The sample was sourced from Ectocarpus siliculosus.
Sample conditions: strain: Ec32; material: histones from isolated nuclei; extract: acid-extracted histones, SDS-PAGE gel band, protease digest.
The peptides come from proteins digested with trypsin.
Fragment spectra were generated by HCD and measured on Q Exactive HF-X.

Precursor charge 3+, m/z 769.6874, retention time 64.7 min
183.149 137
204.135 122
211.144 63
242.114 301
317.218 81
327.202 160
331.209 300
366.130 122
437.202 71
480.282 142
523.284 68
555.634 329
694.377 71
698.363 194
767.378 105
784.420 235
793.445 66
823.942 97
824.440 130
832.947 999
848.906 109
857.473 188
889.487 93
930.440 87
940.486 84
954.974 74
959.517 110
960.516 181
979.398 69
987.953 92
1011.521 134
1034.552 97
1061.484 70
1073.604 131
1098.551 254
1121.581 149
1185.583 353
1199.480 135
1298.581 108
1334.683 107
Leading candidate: NAFDYYASGANDMVTLRENR [0.90]
Mods: none
Formula: C98H147N29O34S
Calculated mass: 2306.0386 Da
Precursor error: +0.8 ppm
Bond coverage: 5 of 19
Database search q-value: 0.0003
Organism: Ectocarpus siliculosus
Precursor neutral mass: 2306.040 Da
Residues the ladder does not order: N1-A2, A7-R20
Fragment assignments:
y14^2: 767.378
y15^2: 848.906
y16^2: 930.440
y17^2: 987.953
y18^2: 1061.484